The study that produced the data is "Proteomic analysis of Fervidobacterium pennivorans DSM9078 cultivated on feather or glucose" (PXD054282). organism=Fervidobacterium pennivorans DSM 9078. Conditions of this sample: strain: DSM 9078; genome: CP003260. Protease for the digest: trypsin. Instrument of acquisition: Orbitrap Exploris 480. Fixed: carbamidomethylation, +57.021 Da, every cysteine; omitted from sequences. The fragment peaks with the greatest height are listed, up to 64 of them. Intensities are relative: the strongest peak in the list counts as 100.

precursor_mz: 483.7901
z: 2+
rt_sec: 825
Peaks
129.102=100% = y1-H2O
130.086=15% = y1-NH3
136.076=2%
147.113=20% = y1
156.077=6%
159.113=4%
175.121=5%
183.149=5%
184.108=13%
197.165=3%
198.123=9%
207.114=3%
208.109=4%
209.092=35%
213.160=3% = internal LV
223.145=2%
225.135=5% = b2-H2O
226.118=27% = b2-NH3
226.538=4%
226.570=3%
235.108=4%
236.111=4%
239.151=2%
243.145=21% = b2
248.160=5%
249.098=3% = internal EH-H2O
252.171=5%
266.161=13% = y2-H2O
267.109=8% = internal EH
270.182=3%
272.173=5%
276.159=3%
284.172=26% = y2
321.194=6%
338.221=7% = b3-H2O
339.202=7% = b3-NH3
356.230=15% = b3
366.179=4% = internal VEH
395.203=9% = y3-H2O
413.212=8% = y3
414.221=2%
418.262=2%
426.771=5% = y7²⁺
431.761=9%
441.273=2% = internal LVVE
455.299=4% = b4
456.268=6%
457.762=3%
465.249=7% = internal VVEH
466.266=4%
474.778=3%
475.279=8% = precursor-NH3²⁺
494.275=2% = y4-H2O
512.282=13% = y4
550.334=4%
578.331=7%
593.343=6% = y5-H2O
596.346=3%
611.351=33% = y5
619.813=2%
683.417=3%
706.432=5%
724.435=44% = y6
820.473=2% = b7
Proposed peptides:
  NKLVVEHK	high, 99%
Modified residues: none; Molecular formula: C43H75N13O12; Precursor error: -0.2 ppm; Share of listed intensity explained: 69%; Cleavages seen: 7 of 7; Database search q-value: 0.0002; Protein: Phosphoglucosamine mutase (glmM, H9UDB5); Residues whose order the peaks leave open: none